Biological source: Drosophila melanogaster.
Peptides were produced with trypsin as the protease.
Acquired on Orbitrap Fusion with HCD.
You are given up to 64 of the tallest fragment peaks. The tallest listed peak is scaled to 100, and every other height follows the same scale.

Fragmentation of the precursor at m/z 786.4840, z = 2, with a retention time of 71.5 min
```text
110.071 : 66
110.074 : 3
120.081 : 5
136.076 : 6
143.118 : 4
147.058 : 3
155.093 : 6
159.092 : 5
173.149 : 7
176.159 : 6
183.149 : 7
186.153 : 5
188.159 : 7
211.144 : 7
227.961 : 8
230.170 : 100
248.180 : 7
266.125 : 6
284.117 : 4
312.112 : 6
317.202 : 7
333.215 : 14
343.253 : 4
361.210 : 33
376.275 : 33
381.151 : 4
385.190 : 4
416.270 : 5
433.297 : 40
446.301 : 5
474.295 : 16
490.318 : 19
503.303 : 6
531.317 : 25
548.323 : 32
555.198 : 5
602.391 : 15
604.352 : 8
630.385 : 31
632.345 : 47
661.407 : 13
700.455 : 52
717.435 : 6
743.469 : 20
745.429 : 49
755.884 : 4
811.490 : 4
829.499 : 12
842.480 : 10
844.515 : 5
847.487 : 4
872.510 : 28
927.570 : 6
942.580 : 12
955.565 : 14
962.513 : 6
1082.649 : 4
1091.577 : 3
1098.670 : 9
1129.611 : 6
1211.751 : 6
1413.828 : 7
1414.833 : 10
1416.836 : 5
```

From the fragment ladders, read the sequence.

Charge 2+ and m/z 786.4840 put the neutral mass of the precursor at 1570.953 Da.

From a start of water plus a proton (19.018), the y ions read from the C-terminal end:
y1 376.275: +357.257 = K(+229.16)
y2 490.318: +114.043 = N
y4 700.455: +210.137 = a gap, perhaps L/I + P
y5 829.499: +129.044 = E
y6 942.580: +113.081 = L/I
y(n) 1098.670: +156.090 = a gap, perhaps R, or G + V
y(n) 1211.751: +113.081 = L/I
Last y ion to whole peptide (MH+): 360.21 = M with the terminal +229.16

The b ladder begins at 1.007 (a proton) and is read from the N-terminus:
b1 361.210: +360.203 = M with the terminal +229.16
b2 474.295: +113.085 = L/I
b3 531.317: +57.022 = G
b4 630.385: +99.068 = V
b5 743.469: +113.084 = L/I
b6 872.510: +129.041 = E
b8 1082.649: +210.139 = a gap, perhaps L/I + P
Gap between the last b ion and the whole peptide (MH+, less water): 471.30 = a gap, perhaps K(+229.16) + N

Combined: (tmt)-MLGVLE[gap 210.139]NK(tmt). These steps give only the mass of each gap. Each L may be isoleucine.

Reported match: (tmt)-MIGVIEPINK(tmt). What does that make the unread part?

The gap of 210.139 is PI, calculated 210.137.
The whole peptide comes to 1570.952 Da, against 1570.953 measured.

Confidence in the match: almost certain, 99%
Peak labels: 230.170 cleaved tag; 333.215 a1; 361.210 b1; 376.275 y1; 446.301 a2; 474.295 b2; 490.318 y2; 531.317 b3; 602.391 a4; 630.385 b4; 700.455 y4; 743.469 b5; 811.490 y5-H2O; 829.499 y5; 844.515 a6; 872.510 b6; 942.580 y6; 1082.649 b8; 1098.670 y8; 1211.751 y9